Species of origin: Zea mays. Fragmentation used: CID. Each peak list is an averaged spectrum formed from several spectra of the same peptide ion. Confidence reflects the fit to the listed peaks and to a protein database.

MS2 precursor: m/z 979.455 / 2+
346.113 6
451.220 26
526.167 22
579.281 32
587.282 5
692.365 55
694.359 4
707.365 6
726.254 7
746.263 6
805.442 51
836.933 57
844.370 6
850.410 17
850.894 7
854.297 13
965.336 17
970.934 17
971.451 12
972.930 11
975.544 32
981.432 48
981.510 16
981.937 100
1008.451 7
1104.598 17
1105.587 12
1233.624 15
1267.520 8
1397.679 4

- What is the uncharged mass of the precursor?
  1956.895 Da, where the mass equals 2 times (m/z − 1.00728).

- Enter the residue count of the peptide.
  Residue count: 16.

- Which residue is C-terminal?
  Arginine, R.

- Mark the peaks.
  346.11: b3+; 451.22: y3+; 579.28: y4+; 692.37: y5+; 805.44: y6+; 850.41: y14++; 854.30: b7+; 965.34: b8-H2O+; 970.93: p-NH3++; 971.45: p-NH3++ isotope; 975.54: y8+; 1104.60: y9+; 1105.59: y9+ isotope; 1233.62: y10+

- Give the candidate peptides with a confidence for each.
  1) EESSEYEEGIILQEFR, secure, 99%

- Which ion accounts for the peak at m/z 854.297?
  The identity of the m/z 854.297 peak is b7+: the first 7 residues (EESSEYE), charge 1+.

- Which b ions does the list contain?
  b3 and b7.